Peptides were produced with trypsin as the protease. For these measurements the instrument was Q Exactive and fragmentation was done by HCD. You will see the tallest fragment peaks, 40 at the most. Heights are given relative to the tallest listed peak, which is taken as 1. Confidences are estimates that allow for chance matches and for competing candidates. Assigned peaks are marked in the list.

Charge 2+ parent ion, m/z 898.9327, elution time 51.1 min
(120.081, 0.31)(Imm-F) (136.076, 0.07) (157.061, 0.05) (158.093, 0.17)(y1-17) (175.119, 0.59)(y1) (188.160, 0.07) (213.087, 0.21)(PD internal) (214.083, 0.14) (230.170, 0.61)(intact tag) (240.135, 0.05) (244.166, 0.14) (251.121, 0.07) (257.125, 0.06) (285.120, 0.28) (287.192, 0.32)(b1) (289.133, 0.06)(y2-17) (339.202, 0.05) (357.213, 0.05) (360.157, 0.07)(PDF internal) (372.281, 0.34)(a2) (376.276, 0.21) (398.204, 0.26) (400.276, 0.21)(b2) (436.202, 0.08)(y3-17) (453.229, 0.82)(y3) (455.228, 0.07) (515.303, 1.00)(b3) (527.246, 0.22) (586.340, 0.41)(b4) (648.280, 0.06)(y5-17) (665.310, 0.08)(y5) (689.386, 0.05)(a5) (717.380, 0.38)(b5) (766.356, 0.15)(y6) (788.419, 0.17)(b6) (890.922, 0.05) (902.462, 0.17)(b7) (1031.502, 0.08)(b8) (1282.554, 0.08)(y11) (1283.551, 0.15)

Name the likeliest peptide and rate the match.
- [TMT6plex]-GLN[Deamidated]AMANETPDFMR, very high, 99%